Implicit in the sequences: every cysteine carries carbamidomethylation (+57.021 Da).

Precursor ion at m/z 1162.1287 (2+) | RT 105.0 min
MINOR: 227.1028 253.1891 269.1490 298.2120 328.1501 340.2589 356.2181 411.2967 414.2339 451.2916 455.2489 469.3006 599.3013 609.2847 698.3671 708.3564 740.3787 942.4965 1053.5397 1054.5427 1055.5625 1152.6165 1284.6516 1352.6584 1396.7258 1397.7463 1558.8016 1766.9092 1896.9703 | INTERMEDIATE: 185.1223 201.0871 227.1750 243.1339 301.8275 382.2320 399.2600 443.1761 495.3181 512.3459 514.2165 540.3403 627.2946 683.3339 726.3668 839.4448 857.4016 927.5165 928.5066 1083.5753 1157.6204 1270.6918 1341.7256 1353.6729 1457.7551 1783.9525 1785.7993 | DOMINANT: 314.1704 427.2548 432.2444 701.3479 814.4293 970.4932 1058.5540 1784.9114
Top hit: LAELLPETDALVMILPGDPSTK
Estimated probability: 99%
Alternative assignments: none
Elemental formula: C104H175N23O34S; Theoretical neutral mass: 2322.2393 Da; Precursor error: +1.5 ppm; Intensity explained: 62%; Bond coverage: 11 of 21; Stretches of unproven order: L1-E3, P6-D9, P16-D18, P19-K22
Interpreted peaks:
201.0871 internal AE
227.1028 internal PE
227.1750 internal LL
243.1339 internal EL
314.1704 b3
328.1501 internal PET
356.2181 internal ELL
399.2600 a4
414.2339 y4-H2O
427.2548 b4
432.2444 y4
443.1761 internal PETD
512.3459 a5
514.2165 internal PETDA
540.3403 b5
627.2946 internal PETDAL
683.3339 y7-H2O
701.3479 y7
814.4293 y8
927.5165 y9
1053.5397 b10
1054.5427 b10+i
1058.5540 y10
1157.6204 y11
1270.6918 y12
1341.7256 y13
1396.7258 b13
1766.9092 y17-NH3
1896.9703 y18

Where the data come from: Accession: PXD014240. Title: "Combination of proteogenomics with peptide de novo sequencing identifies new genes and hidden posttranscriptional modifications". Origin (species): Sordaria macrospora. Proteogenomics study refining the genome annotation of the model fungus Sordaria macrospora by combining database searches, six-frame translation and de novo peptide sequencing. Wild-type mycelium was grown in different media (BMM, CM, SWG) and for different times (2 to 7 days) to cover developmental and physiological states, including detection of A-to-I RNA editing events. Sample conditions: strain: R19027 (wild type); genotype: wild type; genome: PRJNA391581; material: mycelium; time: 7 days; medium: BMM liquid medium; method: trypsin digestion, pH 8. Digestion protease: trypsin.